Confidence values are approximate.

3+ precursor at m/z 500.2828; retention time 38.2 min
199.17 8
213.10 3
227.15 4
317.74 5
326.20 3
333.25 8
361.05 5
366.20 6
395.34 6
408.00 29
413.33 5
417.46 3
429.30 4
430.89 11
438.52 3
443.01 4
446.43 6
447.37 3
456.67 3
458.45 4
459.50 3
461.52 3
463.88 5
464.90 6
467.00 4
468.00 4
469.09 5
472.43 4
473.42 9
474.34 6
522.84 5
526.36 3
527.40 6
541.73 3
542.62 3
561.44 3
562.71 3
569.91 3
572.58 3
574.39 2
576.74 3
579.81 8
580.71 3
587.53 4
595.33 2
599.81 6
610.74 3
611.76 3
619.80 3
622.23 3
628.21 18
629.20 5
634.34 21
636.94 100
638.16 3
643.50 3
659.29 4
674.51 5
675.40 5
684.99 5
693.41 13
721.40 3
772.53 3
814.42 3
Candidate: LINNAIK[Carbamidomethyl]NDLASR (75%)
Precursor neutral mass: 1497.827 Da
Ions assigned: 199.17 = a2 | 227.15 = b2 | 333.25 = y3 | 430.89 = y7(2+) | 446.43 = y4 | 526.36 = b5 | 561.44 = y5 | 628.21 = y11-18(2+) or y11-17(2+) | 636.94 = y11(2+) | 693.41 = y12(2+)

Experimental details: Organisms in this study: Mus musculus and Rattus norvegicus. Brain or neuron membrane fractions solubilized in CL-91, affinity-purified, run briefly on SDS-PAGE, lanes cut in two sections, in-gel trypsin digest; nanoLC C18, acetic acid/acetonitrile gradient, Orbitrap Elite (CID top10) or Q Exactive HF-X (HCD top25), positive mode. Protein cleavage by trypsin. Fragment masses are of low resolution, good to about 0.5 m/z.